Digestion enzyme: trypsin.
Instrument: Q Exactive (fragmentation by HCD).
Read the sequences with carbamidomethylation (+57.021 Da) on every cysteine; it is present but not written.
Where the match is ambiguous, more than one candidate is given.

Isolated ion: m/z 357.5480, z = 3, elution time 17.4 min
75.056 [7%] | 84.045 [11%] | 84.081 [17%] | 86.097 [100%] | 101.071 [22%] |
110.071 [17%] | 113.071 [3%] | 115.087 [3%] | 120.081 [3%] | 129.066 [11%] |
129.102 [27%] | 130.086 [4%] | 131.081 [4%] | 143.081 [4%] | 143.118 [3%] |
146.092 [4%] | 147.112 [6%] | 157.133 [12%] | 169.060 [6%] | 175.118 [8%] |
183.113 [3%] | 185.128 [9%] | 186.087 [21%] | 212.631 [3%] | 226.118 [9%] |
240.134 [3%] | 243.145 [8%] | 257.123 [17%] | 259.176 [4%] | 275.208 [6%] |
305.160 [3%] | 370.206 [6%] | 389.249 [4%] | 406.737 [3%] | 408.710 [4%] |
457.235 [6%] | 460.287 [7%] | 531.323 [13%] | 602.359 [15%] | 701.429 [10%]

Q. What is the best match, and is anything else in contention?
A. IAGQVAAANKK (firm, 99%)

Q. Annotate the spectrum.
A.
147.11 y1
275.21 y2
389.25 y3
460.29 y4
531.32 y5
602.36 y6
701.43 y7
185.13 b2
370.21 b4
129.10 y1-H2O
130.09 y1-NH3
406.74 y8-NH3^2+
157.13 a2
115.09 int. AA-CO
129.07 int. AG
143.08 int. AA
186.09 int. GQ
243.15 int. NK
257.12 int. AGQ
84.05 immonium Q-NH3
84.08 immonium K-NH3
86.10 immonium L/I
101.07 immonium Q

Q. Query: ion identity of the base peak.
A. The peak at m/z 86.097 is the ion immonium L/I, which here means the immonium ion of leucine or isoleucine.

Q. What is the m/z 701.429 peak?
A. Peak m/z 701.429 -> y7: the last 7 residues (VAAANKK), charge 1+.

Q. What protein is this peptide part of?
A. Small ribosomal subunit protein eS19 (RPS19, P39019), residues 134 to 144.

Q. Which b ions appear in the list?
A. b2 and b4.